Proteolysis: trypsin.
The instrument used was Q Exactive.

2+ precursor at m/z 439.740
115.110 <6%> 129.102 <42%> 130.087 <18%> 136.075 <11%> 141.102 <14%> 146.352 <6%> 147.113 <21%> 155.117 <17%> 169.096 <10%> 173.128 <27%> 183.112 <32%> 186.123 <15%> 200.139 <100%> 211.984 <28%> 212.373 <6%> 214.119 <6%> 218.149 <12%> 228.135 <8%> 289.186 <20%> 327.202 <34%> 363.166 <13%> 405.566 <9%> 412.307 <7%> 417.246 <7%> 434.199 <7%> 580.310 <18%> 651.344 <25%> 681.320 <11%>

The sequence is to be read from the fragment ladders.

The precursor has m/z 439.740 and charge 2+, which gives a neutral mass of 877.465 Da.

From the C-terminus, the y series, with water plus one proton (19.018) as its origin:
y1 147.113: +128.095 = K
y2 218.149: +71.036 = A
y3 289.186: +71.037 = A
y4 417.246: +128.060 = Q
y5 580.310: +163.064 = Y
y6 651.344: +71.034 = A
Last y ion to MH+: 227.13 = maybe A + R, or L/I + N, or Q + V; order not shown

These steps get as far as {227.13}AYQAAK, leaving the gaps open.

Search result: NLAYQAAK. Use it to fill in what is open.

NL weighs 227.127, for the gap of 227.13.
Calculated mass 877.466 Da; observed 877.465 Da.

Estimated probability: 99%
Interpreted peaks:
129.102  y1-H2O
130.087  y1-NH3
136.075  imm. Y
147.113  y1
200.139  a2
218.149  y2
228.135  b2
289.186  y3
363.166  int(AYQ)
417.246  y4
580.310  y5
651.344  y6